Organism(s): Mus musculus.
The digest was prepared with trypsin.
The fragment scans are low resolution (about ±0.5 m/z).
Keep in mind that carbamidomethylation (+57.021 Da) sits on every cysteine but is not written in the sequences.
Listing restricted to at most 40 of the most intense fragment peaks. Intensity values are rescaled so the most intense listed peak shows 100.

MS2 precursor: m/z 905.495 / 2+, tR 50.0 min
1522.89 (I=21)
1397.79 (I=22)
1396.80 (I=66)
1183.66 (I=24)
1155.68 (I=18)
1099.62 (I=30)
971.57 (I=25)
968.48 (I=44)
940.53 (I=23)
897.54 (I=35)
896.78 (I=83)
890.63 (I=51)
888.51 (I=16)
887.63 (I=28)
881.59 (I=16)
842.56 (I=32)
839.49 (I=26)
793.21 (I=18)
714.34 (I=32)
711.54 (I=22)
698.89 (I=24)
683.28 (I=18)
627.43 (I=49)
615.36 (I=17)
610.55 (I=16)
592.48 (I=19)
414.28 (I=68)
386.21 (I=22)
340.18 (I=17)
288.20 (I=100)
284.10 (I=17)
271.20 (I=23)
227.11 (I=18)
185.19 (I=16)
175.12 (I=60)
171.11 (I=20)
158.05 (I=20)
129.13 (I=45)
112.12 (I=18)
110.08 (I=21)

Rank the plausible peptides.
LGSRPSIQEQSPLELR (99%)

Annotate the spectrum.
- 158.05: y(1)-17
- 171.11: b(2)
- 175.12: y(1)
- 271.20: y(2)-17
- 288.20: y(2)
- 386.21: a(4)
- 414.28: b(4)
- 592.48: b(11)^2
- 627.43: y(5)
- 698.89: y(12)^2
- 711.54: b(7)
- 714.34: y(6)
- 839.49: b(8)
- 842.56: y(7)
- 896.78: p-18^2
- 940.53: a(9)
- 968.48: b(9)
- 971.57: y(8)
- 1099.62: y(9)
- 1155.68: a(11)
- 1183.66: b(11)
- 1396.80: y(12)
- 1397.79: y(12) M+1
- 1522.89: b(14)

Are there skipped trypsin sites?
There are none.

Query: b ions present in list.
b2, b4, b7, b8, b9, b11 and b14.